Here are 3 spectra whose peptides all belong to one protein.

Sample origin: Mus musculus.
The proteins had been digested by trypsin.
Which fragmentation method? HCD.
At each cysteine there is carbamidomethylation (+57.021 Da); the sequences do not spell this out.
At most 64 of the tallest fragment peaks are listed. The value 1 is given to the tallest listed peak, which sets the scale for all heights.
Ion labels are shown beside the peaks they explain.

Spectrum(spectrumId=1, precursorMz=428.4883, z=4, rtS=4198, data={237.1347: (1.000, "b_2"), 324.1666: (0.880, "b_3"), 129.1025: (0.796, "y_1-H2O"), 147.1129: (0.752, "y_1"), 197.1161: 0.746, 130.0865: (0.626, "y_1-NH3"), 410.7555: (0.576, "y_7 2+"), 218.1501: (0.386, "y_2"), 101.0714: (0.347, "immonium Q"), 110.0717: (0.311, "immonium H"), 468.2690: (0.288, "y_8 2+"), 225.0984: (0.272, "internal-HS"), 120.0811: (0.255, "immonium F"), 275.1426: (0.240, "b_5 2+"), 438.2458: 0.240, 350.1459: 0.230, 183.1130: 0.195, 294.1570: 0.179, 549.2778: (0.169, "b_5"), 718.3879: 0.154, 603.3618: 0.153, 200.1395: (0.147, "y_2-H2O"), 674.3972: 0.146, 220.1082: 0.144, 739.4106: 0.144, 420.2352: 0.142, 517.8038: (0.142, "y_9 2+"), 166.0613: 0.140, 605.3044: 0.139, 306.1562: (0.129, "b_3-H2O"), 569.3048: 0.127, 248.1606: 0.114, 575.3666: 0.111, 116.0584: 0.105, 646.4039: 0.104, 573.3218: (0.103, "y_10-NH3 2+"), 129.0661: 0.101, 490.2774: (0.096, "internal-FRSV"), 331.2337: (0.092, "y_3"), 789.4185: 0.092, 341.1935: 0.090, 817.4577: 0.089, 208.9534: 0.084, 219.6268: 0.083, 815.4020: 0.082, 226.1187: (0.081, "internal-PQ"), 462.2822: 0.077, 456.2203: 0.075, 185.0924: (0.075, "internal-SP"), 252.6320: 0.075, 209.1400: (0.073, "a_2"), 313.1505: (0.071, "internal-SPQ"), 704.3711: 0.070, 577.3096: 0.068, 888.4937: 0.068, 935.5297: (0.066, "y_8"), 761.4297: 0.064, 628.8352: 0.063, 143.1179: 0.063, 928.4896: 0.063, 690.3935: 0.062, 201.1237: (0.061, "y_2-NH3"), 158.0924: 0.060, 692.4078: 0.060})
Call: VHSPQQVDFRSVLAK
Posterior probability: 99%
Runners-up: none

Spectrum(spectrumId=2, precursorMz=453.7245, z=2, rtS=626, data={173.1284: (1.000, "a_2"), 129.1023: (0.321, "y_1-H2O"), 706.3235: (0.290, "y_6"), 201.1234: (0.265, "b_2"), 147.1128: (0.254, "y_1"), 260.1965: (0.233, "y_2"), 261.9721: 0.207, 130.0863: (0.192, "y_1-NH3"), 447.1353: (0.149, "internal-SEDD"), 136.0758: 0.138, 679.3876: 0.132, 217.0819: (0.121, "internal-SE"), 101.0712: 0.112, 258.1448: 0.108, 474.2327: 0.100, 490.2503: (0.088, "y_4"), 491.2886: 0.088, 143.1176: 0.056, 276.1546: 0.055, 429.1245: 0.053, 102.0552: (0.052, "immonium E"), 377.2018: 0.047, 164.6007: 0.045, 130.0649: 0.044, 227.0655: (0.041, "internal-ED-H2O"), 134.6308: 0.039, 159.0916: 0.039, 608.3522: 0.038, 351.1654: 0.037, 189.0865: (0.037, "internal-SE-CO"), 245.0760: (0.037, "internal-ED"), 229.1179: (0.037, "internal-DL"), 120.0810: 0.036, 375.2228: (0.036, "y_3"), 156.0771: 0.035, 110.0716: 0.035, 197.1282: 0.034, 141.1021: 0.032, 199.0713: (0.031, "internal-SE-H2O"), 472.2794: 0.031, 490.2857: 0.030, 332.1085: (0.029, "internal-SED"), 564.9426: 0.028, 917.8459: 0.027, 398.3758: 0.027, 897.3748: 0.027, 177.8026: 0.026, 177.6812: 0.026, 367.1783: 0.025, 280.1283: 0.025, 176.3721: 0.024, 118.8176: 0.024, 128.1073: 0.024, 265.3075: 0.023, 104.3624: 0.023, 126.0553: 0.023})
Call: TVSEDDLK
Posterior probability: 99%
Runners-up: none

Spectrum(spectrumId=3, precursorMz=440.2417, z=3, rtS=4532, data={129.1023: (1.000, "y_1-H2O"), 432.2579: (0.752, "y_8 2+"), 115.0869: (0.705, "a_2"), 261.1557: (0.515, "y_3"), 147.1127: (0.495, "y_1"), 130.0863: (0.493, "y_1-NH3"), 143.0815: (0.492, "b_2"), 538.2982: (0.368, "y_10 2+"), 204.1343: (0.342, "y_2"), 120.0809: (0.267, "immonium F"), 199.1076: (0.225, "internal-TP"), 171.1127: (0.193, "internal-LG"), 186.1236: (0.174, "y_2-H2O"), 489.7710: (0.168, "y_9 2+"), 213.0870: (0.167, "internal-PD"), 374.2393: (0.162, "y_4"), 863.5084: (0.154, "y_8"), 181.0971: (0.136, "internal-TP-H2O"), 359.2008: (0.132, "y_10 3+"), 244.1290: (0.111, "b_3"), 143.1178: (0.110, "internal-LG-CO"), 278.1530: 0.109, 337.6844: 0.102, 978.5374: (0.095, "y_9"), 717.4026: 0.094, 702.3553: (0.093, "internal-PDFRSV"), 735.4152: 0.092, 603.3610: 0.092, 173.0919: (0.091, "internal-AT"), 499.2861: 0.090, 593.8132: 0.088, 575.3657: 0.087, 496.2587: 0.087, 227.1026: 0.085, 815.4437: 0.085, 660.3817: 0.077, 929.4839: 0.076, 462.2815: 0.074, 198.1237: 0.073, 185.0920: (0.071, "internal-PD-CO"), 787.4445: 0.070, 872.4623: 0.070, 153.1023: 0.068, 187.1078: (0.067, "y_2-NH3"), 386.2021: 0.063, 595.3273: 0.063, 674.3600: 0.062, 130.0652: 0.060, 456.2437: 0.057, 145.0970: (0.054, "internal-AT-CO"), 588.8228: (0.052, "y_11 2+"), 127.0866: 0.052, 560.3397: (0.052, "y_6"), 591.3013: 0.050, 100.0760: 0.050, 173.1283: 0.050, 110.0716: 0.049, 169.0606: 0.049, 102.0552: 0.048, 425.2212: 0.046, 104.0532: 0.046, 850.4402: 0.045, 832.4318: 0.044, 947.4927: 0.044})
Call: AATPDFRSVLGGK
Posterior probability: 99%
Runners-up: none

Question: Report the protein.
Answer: Myosin light chain kinase, smooth muscle (Mylk, Q6PDN3).